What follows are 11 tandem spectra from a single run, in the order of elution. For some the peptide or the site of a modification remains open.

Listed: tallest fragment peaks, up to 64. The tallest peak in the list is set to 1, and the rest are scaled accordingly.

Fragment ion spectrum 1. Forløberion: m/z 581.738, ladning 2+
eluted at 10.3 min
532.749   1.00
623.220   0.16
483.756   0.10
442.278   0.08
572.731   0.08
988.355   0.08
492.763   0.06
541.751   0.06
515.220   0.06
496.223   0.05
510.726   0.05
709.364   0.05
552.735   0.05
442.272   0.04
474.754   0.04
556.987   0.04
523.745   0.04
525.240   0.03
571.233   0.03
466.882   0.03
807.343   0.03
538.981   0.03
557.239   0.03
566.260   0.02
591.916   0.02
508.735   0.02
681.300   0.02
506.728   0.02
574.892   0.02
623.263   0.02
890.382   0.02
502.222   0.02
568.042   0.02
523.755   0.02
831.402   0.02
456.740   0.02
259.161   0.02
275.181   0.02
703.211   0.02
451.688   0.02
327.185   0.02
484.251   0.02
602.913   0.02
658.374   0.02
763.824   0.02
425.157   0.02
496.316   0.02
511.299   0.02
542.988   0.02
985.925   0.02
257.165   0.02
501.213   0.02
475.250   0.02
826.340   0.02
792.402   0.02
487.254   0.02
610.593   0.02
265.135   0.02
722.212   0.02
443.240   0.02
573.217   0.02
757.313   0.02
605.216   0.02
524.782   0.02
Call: TRS[+79.9663]ES[+79.9663]PAVR
Assignment confidence: moderate, 75%
Not ruled out: T[+79.9663]RSES[+79.9663]PAVR, very low, 20%
Taxon: Homo sapiens
Annotated peaks, taking the likeliest candidate:
| m/z | ion |
|---|---|
| 442.278 | y4 |
| 425.157 | b3 |
| 988.355 | b8 |
| 257.165 | y2-NH3 |
| 511.299 | y5-H3PO4 |
| 807.343 | y7-H3PO4 |
| 623.220 | b5-H3PO4 |
| 890.382 | b8-H3PO4 |
| 532.749 | precursor-H3PO4++ |
| 572.731 | precursor-H2O++ |
| 573.217 | precursor-NH3++ |

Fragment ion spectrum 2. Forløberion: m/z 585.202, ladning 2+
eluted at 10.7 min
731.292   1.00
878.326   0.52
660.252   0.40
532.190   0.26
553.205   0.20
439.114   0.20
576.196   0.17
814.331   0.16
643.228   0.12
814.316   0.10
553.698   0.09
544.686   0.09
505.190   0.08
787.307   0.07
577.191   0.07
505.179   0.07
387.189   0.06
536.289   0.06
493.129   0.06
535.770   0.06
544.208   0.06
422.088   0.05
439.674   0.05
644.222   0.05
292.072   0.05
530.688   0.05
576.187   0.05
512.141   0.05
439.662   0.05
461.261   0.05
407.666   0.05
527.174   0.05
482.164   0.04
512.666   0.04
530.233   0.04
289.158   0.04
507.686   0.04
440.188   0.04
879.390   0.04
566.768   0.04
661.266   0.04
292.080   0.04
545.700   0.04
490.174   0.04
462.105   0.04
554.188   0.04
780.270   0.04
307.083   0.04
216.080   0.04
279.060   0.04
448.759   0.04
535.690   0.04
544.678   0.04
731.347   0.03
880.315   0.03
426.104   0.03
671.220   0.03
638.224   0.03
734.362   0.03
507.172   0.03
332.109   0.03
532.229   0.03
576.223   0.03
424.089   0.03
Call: C[+57.0215]MM[+15.9949]AQY[+79.9663]NR
Assignment confidence: very high, 99%
Formula: C42H69N14O17PS3
Theoretical neutral mass: 1168.3865 Da
Taxon: Homo sapiens
Annotated peaks:
| m/z | ion |
|---|---|
| 289.158 | y2 |
| 532.190 | y3 |
| 660.252 | y4 |
| 731.292 | y5 |
| 878.326 | y6 |
| 439.662 | y6++ |
| 505.190 | y7++ |
| 292.080 | b2 |
| 439.114 | b3 |
| 643.228 | y4-NH3 |
| 814.331 | y6-CH4SO |
| 407.666 | y6-CH4SO++ |
| 553.205 | precursor-CH4SO++ |
| 576.196 | precursor-H2O++ |

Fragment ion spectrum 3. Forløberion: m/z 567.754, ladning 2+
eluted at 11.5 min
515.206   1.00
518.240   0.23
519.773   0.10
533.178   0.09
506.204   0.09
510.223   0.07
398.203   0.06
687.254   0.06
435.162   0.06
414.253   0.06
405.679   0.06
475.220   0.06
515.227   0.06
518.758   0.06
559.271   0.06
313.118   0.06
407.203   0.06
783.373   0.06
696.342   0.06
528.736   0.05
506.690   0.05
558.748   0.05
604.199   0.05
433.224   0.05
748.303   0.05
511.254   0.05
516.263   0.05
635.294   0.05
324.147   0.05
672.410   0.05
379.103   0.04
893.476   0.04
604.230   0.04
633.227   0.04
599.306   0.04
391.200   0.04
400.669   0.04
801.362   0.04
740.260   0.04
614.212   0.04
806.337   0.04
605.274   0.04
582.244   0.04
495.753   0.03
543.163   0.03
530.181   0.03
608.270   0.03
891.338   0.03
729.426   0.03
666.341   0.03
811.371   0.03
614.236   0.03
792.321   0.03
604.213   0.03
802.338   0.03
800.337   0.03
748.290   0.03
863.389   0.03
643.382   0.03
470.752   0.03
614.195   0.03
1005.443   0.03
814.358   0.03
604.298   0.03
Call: YRSPY[+79.9663]SGPK
Assignment confidence: moderate, 75%
Not ruled out: YRSPYS[+79.9663]GPK, very low, 15%; other, very low, 10%
Taxon: Homo sapiens
Annotated peaks, taking the likeliest candidate:
| m/z | ion |
|---|---|
| 407.203 | b3 |
| 891.338 | b7 |
| 614.212 | y5-NH3 |
| 518.758 | precursor-H3PO4++ |
| 558.748 | precursor-H2O++ |

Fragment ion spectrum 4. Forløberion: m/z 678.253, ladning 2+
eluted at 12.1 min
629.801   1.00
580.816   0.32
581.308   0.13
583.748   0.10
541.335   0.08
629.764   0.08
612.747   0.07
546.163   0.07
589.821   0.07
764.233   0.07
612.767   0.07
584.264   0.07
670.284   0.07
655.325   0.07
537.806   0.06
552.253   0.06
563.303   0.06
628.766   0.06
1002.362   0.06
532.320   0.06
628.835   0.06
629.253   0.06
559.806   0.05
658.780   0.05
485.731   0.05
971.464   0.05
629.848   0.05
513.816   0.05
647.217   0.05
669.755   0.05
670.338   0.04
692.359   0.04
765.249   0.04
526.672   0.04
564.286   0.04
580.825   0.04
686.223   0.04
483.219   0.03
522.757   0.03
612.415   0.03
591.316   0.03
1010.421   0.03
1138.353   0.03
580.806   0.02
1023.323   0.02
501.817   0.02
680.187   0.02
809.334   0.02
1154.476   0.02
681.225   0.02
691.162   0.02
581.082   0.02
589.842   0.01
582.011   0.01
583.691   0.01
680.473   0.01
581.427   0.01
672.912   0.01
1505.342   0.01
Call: GC[+57.0215]SEDHS[+79.9663]GLDAK
Assignment confidence: high, 90%
Formula: C49H79N16O25PS
Theoretical neutral mass: 1354.4861 Da
Taxon: Homo sapiens
Annotated peaks:
| m/z | ion |
|---|---|
| 670.284 | y6 |
| 686.223 | b6 |
| 1023.323 | b9 |
| 1138.353 | b10 |
| 629.253 | precursor-H3PO4++ |

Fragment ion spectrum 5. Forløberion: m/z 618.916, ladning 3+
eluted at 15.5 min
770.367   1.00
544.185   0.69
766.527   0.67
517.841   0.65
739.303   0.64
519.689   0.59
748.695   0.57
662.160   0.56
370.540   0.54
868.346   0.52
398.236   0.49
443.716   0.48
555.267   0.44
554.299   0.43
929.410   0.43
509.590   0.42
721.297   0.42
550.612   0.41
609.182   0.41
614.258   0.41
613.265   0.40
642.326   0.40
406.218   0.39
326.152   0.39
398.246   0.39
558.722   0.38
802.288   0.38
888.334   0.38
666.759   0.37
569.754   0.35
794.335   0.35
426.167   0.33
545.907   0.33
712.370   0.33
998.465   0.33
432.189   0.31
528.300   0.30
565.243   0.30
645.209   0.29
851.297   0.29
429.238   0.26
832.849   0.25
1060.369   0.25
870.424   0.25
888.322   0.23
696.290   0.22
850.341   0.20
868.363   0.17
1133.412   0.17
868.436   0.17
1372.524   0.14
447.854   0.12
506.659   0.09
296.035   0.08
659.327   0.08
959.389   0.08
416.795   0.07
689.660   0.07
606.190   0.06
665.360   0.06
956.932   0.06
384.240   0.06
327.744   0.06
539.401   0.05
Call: AHS[+79.9663]PAEGASVESSS[+79.9663]PGPK
Assignment confidence: moderate, 80%
Not ruled out: AHSPAEGAS[+79.9663]VESSS[+79.9663]PGPK, very low, 10%
Taxon: Homo sapiens
Annotated peaks, taking the likeliest candidate:
| m/z | ion |
|---|---|
| 398.236 | y4 |
| 565.243 | y5 |
| 739.303 | y7 |
| 868.346 | y8 |
| 544.185 | b5 |
| 888.322 | b9 |
| 558.722 | b11++ |
| 554.299 | y6-H3PO4 |
| 721.297 | y7-H2O |
| 770.367 | y8-H3PO4 |
| 850.341 | y8-H2O |
| 426.167 | y8-NH3++ |

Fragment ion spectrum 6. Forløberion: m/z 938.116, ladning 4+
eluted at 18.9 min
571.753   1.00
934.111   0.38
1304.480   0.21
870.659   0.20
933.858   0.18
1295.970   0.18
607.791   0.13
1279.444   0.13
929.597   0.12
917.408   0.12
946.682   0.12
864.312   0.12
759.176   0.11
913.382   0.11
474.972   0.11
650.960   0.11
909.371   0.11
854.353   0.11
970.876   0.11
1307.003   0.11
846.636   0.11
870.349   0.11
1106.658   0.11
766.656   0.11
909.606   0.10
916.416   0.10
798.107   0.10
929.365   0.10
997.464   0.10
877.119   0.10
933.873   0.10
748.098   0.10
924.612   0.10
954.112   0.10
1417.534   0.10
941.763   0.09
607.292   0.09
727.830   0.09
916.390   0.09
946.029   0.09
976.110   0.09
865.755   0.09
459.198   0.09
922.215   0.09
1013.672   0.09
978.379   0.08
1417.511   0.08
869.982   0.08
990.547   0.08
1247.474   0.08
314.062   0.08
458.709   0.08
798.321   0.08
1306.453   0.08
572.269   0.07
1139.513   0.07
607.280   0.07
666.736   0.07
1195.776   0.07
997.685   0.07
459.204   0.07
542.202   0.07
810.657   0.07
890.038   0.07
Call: QRSDDES[+79.9663]PSTSSGSS[+79.9663]DADQRDPAAPEPEEQEER
Assignment confidence: very low, 5%
Not ruled out: QRS[+79.9663]DDES[+79.9663]PSTSSGSSDADQRDPAAPEPEEQEER, very low, 5%; QRSDDES[+79.9663]PSTSSGS[+79.9663]SDADQRDPAAPEPEEQEER, very low, 5%; QRSDDES[+79.9663]PSTSS[+79.9663]GSSDADQRDPAAPEPEEQEER, very low, 5%; other, moderate, 80%
Annotated peaks, taking the likeliest candidate:
| m/z | ion |
|---|---|
| 916.390 | y7 |
| 458.709 | y7++ |
| 571.753 | y9++ |
| 607.280 | y10++ |
| 798.321 | y21+++ |
| 890.038 | y24+++ |
| 1304.480 | b24++ |
| 869.982 | b24+++ |
| 1417.534 | b26++ |
| 1295.970 | b24-NH3++ |
| 933.858 | precursor-NH3++++ |
| 934.111 | precursor-NH3++++ M+1 |

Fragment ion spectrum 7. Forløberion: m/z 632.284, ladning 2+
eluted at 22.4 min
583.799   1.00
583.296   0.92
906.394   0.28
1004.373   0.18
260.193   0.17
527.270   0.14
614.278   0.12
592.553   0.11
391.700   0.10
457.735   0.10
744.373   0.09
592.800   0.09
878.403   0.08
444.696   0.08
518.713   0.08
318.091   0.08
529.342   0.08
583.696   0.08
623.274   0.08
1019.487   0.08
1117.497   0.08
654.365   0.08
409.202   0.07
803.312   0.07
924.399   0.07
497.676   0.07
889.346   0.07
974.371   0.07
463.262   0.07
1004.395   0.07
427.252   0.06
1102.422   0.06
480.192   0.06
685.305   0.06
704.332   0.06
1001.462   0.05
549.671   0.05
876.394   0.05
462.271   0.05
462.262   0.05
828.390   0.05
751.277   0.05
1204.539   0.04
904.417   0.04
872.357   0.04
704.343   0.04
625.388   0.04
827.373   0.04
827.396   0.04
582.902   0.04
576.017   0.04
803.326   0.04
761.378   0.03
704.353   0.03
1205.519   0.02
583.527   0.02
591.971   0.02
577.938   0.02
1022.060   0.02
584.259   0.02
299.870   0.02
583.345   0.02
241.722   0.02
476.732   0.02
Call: RLS[+79.9663]YSDSDLK
Assignment confidence: high, 85%
Not ruled out: RLSYS[+79.9663]DSDLK, very low, 15%
Formula: C50H83N14O22P
Theoretical neutral mass: 1262.5544 Da
Taxon: Homo sapiens
Annotated peaks, taking the likeliest candidate:
| m/z | ion |
|---|---|
| 260.193 | y2 |
| 462.262 | y4 |
| 827.373 | y7 |
| 889.346 | b7 |
| 1004.373 | b8 |
| 704.332 | b6-H3PO4 |
| 906.394 | b8-H3PO4 |
| 1019.487 | b9-H3PO4 |
| 409.202 | a3 |
| 583.296 | precursor-H3PO4++ |
| 623.274 | precursor-H2O++ |
| 318.091 | int DSD |

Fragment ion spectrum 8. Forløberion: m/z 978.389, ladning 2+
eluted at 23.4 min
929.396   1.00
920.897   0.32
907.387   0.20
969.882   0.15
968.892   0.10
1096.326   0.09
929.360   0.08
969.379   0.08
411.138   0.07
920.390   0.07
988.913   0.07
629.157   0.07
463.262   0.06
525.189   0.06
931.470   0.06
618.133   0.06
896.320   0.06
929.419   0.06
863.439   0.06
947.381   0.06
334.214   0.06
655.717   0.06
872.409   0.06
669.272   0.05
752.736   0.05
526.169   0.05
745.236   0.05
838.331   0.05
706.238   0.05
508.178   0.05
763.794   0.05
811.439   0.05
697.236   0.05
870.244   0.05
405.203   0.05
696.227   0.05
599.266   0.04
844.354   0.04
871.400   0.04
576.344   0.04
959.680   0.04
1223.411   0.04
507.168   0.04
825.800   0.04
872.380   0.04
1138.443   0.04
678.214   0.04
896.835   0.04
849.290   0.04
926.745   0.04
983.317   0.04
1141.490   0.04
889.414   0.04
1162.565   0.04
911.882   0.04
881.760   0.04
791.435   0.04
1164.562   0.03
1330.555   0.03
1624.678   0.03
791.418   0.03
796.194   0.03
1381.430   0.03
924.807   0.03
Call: RS[+79.9663]SDTS[+79.9663]GNEASEIESVK
Assignment confidence: very low, 35%
Not ruled out: RSS[+79.9663]DTS[+79.9663]GNEASEIESVK, very low, 30%; RS[+79.9663]SDT[+79.9663]SGNEASEIESVK, very low, 10%; RSS[+79.9663]DT[+79.9663]SGNEASEIESVK, very low, 10%; other, very low, 15%
Taxon: Homo sapiens
Annotated peaks, taking the likeliest candidate:
| m/z | ion |
|---|---|
| 791.418 | y7 |
| 1162.565 | y11 |
| 411.138 | b3 |
| 526.169 | b4 |
| 1381.430 | b12 |
| 896.320 | b16-H2O++ |
| 929.396 | precursor-H3PO4++ |
| 969.379 | precursor-H2O++ |
| 969.882 | precursor-NH3++ |

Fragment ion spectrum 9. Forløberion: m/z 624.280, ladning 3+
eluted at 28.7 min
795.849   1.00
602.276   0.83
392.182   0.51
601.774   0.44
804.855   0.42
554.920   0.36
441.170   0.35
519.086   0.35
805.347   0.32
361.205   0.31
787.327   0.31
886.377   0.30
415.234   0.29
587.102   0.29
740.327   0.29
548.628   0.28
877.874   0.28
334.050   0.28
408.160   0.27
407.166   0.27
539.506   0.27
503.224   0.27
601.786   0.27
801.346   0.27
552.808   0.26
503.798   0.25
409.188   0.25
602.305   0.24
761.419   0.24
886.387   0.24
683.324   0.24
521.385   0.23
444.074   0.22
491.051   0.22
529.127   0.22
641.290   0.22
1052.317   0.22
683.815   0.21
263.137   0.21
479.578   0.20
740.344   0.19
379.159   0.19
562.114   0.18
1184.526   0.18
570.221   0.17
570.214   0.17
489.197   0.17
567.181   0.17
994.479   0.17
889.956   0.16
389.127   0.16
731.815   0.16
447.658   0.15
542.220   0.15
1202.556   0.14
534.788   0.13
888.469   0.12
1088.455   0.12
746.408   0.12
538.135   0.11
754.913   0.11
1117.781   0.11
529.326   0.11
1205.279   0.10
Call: VYENYPTY[+79.9663]DLTERK
Assignment confidence: high, 90%
Formula: C81H120N19O30P
Theoretical neutral mass: 1869.8186 Da
Taxon: Homo sapiens
Annotated peaks:
| m/z | ion |
|---|---|
| 761.419 | y6 |
| 1202.556 | y9 |
| 601.774 | y9++ |
| 740.327 | y11++ |
| 804.855 | y12++ |
| 886.387 | y13++ |
| 263.137 | b2 |
| 392.182 | b3 |
| 415.234 | y3-NH3 |
| 1088.455 | y8-NH3 |
| 1184.526 | y9-H2O |
| 731.815 | y11-NH3++ |
| 795.849 | y12-H2O++ |
| 877.874 | y13-NH3++ |
| 489.197 | b4-NH3 |
| 570.221 | int YENY |

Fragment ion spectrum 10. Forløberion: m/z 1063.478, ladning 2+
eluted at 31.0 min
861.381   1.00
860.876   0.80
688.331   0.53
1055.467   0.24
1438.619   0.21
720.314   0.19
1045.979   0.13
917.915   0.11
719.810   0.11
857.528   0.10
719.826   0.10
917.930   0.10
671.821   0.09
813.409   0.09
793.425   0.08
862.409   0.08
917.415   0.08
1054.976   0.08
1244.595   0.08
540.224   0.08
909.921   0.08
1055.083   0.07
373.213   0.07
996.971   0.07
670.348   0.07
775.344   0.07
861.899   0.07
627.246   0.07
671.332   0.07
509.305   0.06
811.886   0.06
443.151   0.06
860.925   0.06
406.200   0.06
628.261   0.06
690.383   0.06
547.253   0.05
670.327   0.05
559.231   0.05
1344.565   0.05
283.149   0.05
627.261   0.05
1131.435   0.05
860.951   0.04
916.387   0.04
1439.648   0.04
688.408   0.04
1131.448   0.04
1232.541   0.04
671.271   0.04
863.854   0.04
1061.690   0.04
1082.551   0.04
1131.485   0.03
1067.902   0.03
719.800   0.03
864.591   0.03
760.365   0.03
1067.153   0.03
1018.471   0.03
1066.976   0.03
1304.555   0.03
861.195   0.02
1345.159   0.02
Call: EYIPGQPPLSQSSDSS[+79.9663]PTR
Assignment confidence: moderate, 80%
Not ruled out: EYIPGQPPLSQSSDS[+79.9663]SPTR, very low, 5%; other, very low, 15%
Taxon: Homo sapiens
Annotated peaks, taking the likeliest candidate:
| m/z | ion |
|---|---|
| 373.213 | y3 |
| 540.224 | y4 |
| 627.246 | y5 |
| 1131.435 | y10 |
| 1438.619 | y13 |
| 719.810 | y13++ |
| 860.876 | y16++ |
| 917.415 | y17++ |
| 406.200 | b3 |
| 688.331 | b6 |
| 1082.551 | b10 |
| 775.344 | y14-NH3++ |
| 811.886 | y16-H3PO4++ |
| 670.327 | b6-H2O |
| 1054.976 | precursor-NH3++ |
| 917.915 | y17++ M+1 |

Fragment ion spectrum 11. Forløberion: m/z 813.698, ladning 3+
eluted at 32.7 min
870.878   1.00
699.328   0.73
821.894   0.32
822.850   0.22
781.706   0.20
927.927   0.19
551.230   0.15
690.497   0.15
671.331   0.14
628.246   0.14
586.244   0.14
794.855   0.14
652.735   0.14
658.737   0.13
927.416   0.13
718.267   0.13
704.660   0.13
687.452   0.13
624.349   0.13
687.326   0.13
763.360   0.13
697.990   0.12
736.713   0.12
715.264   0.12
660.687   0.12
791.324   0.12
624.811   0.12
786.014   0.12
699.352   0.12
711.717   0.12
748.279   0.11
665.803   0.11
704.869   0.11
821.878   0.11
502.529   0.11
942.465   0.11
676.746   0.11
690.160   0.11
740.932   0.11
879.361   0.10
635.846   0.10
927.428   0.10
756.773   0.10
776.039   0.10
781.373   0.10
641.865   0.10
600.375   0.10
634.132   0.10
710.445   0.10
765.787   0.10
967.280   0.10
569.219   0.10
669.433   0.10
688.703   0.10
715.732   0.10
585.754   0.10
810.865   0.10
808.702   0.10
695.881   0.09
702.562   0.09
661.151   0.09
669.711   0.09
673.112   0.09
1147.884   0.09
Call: AEEQQLPPPLSPPS[+79.9663]PST[+79.9663]PNHR
Assignment confidence: very low, 20%
Not ruled out: AEEQQLPPPLS[+79.9663]PPSPST[+79.9663]PNHR, very low, 15%; AEEQQLPPPLSPPS[+79.9663]PS[+79.9663]TPNHR, very low, 10%; AEEQQLPPPLS[+79.9663]PPSPS[+79.9663]TPNHR, very low, 5%; other, low, 50%
Annotated peaks, taking the likeliest candidate:
| m/z | ion |
|---|---|
| 791.324 | y6 |
| 870.878 | y15++ |
| 927.416 | y16++ |
| 586.244 | b5 |
| 699.328 | b6 |
| 821.894 | y15-H3PO4++ |
| 942.465 | y17-H3PO4++ |
| 569.219 | b5-NH3 |
| 671.331 | a6 |

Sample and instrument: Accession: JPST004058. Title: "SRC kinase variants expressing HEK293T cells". This sample is of Homo sapiens origin. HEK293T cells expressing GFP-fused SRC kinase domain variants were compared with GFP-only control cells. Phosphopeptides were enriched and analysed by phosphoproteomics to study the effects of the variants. Recorded for this sample: strain: HEK293T; material: cell lysate; extract: TiO2 phosphopeptide enrichment. Peptides were produced with trypsin as the protease.